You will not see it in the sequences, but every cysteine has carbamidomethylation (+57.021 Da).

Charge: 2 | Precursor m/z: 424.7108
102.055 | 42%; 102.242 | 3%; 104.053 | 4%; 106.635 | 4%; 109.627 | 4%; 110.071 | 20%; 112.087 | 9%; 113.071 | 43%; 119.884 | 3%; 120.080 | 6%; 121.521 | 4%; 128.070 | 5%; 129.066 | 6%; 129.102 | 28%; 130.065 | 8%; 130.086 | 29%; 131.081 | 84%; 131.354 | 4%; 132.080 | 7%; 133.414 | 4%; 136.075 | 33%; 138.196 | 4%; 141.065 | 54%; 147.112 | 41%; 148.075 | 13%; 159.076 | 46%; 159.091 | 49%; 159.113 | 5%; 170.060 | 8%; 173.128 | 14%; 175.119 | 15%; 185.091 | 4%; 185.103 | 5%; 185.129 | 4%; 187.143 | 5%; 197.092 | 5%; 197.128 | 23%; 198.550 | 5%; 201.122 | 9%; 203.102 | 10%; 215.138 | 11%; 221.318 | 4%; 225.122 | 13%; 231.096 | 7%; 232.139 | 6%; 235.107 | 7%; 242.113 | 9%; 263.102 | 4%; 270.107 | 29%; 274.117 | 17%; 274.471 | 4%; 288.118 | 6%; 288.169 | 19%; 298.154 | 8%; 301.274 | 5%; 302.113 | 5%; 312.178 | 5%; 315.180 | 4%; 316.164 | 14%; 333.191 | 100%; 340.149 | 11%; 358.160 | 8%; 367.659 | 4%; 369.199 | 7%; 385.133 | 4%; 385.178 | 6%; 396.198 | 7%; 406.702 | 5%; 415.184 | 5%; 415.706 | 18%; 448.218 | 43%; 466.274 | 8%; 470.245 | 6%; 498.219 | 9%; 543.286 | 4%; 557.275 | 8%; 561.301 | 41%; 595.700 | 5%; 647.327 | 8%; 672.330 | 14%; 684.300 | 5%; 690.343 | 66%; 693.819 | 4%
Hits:
1) GTEIDWK [very strong]
Modifications: none | Molecular formula: C38H57N9O13 | Calculated monoisotopic mass: 847.4076 Da | Backbone bonds with an ion: 6 of 6 | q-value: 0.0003 | Organism: Brugia malayi | Precursor neutral mass: 847.407 Da | Order taken from the database: none
Fragment assignments: imm. E at 102.055 | y1-H2O at 129.102 | y1-NH3 at 130.086 | a2 at 131.081 | b2-H2O at 141.065 | y1 at 147.112 | b2 at 159.076 | imm. W at 159.091 | int(TE-CO) at 203.102 | int(TE) at 231.096 | b3-H2O at 270.107 | int(DW-CO) at 274.117 | b3 at 288.118 | int(DW) at 302.113 | y2-H2O at 315.180 | y2-NH3 at 316.164 | y2 at 333.191 | int(EID-H2O) at 340.149 | int(EID) at 358.160 | y6²⁺ at 396.198 | precursor-H2O²⁺ at 415.706 | y3 at 448.218 | b5-H2O at 498.219 | y4-H2O at 543.286 | y4 at 561.301 | y5-H2O at 672.330 | b6-H2O at 684.300 | y5 at 690.343

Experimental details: Species of origin: Brugia malayi. Conditions of this sample: material: whole worms; time: adult male; treatment: PNGase F deglycosylation in 18O water; extract: total tryptic peptides (no enrichment). The digestion used trypsin. Mass spectrometer: Q Exactive.